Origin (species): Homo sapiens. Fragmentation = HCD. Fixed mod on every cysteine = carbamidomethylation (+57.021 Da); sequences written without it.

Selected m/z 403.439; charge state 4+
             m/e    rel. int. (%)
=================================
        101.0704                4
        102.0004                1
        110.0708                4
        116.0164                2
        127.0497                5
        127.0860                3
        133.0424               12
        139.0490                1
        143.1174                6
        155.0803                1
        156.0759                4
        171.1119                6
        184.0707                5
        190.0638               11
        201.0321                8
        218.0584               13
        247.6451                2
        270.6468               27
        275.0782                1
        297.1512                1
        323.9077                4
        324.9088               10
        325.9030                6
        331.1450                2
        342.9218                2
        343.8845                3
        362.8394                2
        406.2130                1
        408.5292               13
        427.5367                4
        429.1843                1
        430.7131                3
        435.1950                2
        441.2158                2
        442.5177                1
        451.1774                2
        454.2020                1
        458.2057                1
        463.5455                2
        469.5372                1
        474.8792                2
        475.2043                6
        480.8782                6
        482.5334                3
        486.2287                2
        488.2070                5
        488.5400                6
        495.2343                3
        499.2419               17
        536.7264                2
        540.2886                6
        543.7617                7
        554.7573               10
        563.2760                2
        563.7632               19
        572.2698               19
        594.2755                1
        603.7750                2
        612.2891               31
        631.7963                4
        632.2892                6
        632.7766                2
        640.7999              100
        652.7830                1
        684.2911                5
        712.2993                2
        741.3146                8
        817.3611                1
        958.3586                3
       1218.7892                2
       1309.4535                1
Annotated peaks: imm H (110.0708), internal GP-CO (127.0860), imm C(cam) (133.0424), a2 (143.1174), internal GP (155.0803), y1 (156.0759), b2 (171.1119), internal GC-CO (190.0638), internal GC (218.0584), y4++ (270.6468), internal GCG (275.0782), b3 (331.1450), y6++ (406.2130), y10+++ (408.5292), y11+++ (427.5367), y3 (441.2158), y12+++ (480.8782), y8++ (499.2419), y4 (540.2886), y9-H2O++ (554.7573), y9++ (563.7632), y10-NH3++ (603.7750), y10++ (612.2891), y11-H2O++ (631.7963), y11-NH3++ (632.2892), y11++ (640.7999), internal PEGERD (684.2911), y12-NH3++ (712.2993)
First choice: LGCGPEGERDVREH (99%)
Modifications: only the fixed ones; Theoretical neutral mass: 1609.7267 Da; Matched intensity: 68%; Bonds covered: 9 of 13; Protein: Protein kinase C alpha type (PRKCA, P17252); Observed mass: 1609.727 Da; Residues the ladder does not order: L1-G2, G7-E8, R9-D10, R12-E13